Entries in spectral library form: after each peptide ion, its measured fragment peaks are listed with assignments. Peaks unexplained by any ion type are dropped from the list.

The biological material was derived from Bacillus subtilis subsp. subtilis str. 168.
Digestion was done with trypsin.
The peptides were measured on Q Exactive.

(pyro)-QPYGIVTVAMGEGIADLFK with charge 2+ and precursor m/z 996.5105
129.102 6 y1-18
130.086 3 y1-17
136.076 18 imm(Y)
147.113 6 y1
201.125 5 int(VT)
221.093 10 int(YG)
294.182 13 y2
334.175 3 int(YGI)
344.162 5 a3
372.155 7 b3
407.267 7 y3
429.177 62 b4
514.266 88 a5
522.290 8 y4
542.261 100 b5
593.331 12 y5
641.331 21 b6
724.370 24 b7-18
742.381 3 b7
763.436 12 y7
823.433 12 b8-18
949.503 37 y9
1080.536 15 y10
1151.577 63 y11
1250.639 17 y12
1351.702 39 y13
1450.765 30 y14
Assignment confidence: confident